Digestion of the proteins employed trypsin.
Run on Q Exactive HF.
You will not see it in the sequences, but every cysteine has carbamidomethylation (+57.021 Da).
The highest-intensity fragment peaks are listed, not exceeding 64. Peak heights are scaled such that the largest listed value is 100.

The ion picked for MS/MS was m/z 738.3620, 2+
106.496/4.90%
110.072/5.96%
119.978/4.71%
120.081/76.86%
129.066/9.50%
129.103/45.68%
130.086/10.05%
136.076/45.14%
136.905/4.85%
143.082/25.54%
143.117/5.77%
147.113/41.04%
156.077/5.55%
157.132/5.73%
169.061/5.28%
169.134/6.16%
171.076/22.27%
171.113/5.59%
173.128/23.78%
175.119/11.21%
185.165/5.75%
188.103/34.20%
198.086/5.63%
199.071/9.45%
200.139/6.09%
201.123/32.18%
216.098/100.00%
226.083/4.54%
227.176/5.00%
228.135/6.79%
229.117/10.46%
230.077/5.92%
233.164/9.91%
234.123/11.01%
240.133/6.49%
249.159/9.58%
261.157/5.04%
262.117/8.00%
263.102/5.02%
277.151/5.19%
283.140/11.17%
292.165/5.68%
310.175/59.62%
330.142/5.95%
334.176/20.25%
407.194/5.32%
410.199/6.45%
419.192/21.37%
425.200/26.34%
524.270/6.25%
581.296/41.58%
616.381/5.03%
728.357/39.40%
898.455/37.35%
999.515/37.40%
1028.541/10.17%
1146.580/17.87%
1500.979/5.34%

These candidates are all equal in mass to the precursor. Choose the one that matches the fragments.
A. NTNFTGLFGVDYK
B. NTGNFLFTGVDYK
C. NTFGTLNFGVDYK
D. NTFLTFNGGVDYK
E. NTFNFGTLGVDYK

A; NTNFTGLFGVDYK.

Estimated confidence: 99%
Peak annotations:
147.113 y1
310.175 y2
425.200 y3
524.270 y4
581.296 y5
728.357 y6
898.455 y8
999.515 y9
1146.580 y10
216.098 b2
330.142 b3
129.103 y1-H2O
130.086 y1-NH3
292.165 y2-H2O
407.194 y3-H2O
198.086 b2-H2O
199.071 b2-NH3
188.103 a2
143.117 internal GL-CO
171.113 internal GL
233.164 internal LF-CO
234.123 internal NF-CO
261.157 internal LF
262.117 internal NF
419.192 internal FGVD
120.081 Imm-F
136.076 Imm-Y